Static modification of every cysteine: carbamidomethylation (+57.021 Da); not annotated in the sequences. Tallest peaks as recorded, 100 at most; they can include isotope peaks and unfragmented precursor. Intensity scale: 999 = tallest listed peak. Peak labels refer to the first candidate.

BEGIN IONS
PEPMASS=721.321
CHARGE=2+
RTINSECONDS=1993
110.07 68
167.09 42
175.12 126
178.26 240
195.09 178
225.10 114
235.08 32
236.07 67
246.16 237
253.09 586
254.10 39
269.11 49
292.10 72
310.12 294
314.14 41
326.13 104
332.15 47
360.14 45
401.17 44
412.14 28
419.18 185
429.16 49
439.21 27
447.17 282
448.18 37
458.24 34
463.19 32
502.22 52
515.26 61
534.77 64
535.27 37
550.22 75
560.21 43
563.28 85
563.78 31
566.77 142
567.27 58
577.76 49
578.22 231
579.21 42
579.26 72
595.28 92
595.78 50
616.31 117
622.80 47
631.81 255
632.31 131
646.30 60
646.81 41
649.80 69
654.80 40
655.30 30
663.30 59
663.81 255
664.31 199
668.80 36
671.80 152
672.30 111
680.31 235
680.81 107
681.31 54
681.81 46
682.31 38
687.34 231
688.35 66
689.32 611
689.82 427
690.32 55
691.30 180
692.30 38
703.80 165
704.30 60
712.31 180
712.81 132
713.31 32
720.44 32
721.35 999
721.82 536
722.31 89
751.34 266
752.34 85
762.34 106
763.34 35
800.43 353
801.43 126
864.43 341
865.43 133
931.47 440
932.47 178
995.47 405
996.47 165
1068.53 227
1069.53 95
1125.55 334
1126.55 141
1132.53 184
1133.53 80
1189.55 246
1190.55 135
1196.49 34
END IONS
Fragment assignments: 110.07 -> immonium H | 167.09 -> int HG-28 | 175.12 -> y1 | 195.09 -> int HG | 225.10 -> a2 | 235.08 -> b2-18 | 246.16 -> y2 | 253.09 -> b2 | 254.10 -> b2 M+1 | 269.11 -> int HM | 292.10 -> b3-18 | 310.12 -> b3 | 326.13 -> int GHM | 332.15 -> int HGH | 419.18 -> a4 | 429.16 -> b4-18 | 439.21 -> int GHML | 447.17 -> b4 | 448.18 -> b4 M+1 | 458.24 -> y4-64 | 463.19 -> int HGHM | 515.26 -> y5-64 | 534.77 -> y10-64(2+) | 535.27 -> y10-64(2+) M+1 | 550.22 -> a5 | 560.21 -> b5-18 | 563.28 -> y11-64(2+) | 563.78 -> y11-64(2+) M+1 | 566.77 -> y10(2+) | 567.27 -> y10(2+) M+1 | 578.22 -> b5 | 579.26 -> y5 | 595.28 -> y11(2+) | 595.78 -> y11(2+) M+1 | 616.31 -> y6-64 | 631.81 -> y12-64(2+) | 632.31 -> y12-64(2+) M+1 | 654.80 -> y12-18(2+) | 655.30 -> y12-18(2+) M+1 | 663.30 -> a6 | 663.81 -> y12(2+) | 664.31 -> y12(2+) M+1 | 680.31 -> y6 | 681.31 -> y6 M+1 | 682.31 -> y6 M+2 | 687.34 -> y7-64 | 688.35 -> y7-64 M+1 | 689.32 -> precursor-64(2+) | 689.82 -> precursor-64(2+) M+1 | 690.32 -> precursor-64(2+) M+2 | 691.30 -> b6 | 692.30 -> b6 M+1 | 712.31 -> precursor-18(2+) | 712.81 -> precursor-18(2+) M+1 | 713.31 -> precursor-18(2+) M+2 | 751.34 -> y7 | 752.34 -> y7 M+1 | 762.34 -> b7 | 763.34 -> b7 M+1 | 800.43 -> y8-64 | 801.43 -> y8-64 M+1 | 864.43 -> y8 | 865.43 -> y8 M+1 | 931.47 -> y9-64 | 932.47 -> y9-64 M+1 | 995.47 -> y9 | 996.47 -> y9 M+1 | 1068.53 -> y10-64 | 1069.53 -> y10-64 M+1 | 1125.55 -> y11-64 | 1126.55 -> y11-64 M+1 | 1132.53 -> y10 | 1133.53 -> y10 M+1 | 1189.55 -> y11 | 1190.55 -> y11 M+1 | 1196.49 -> b11
Assignment: DHGHMLATGM[+15.9949]EAR
Confidence: confident, 99%
Theoretical neutral mass: 1440.6238 Da
Intensity explained: 78%
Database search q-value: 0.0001
From protein: Pyruvate dehydrogenase E1 component subunit alpha (pdhA1, Q2K8W7)
Protein's organism: Rhizobium etli
Observed mass: 1440.627 Da

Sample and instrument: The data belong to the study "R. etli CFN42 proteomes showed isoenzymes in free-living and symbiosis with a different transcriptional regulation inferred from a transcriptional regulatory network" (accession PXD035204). organism=Rhizobium etli CFN 42. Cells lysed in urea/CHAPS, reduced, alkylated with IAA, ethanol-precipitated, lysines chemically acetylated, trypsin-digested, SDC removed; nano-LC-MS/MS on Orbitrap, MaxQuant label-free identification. Sample details: strain: CFN42; material: free-living cells; setting: free-living culture; time: 6 h growth; medium: minimal medium with ammonium chloride and succinate. Enzyme: trypsin. Peptides were fragmented with HCD and the spectra were recorded on LTQ.